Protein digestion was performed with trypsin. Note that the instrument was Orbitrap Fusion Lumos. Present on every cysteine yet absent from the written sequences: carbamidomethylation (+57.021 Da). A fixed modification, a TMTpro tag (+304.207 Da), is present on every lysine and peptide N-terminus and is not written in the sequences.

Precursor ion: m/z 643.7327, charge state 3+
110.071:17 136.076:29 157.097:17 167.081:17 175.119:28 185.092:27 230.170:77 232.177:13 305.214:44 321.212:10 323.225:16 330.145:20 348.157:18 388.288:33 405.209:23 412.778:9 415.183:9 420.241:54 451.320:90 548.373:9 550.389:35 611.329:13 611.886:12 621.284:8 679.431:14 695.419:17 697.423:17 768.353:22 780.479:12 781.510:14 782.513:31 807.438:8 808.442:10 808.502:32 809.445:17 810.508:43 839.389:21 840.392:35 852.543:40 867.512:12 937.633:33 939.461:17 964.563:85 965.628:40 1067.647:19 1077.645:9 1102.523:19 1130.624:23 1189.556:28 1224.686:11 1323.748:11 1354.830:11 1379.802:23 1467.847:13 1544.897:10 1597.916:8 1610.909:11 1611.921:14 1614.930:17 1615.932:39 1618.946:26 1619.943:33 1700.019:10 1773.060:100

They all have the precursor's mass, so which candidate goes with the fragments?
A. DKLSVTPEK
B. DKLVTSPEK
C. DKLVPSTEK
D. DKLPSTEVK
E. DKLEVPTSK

D, sequence DKLPSTEVK. Series b and y, matched ions: 6 for A, 6 for B, 6 for C, 11 for D and 6 for E.

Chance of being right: 99%
Peak labels: whole tag 305.214; PSTE internal 415.183; b1 420.241; y1 451.320; y2 550.389; y3 679.431; y4 780.479; b2 852.543; y5 867.512; a3 937.633; y6 964.563; b3 965.628; y7 1077.645; b7 1379.802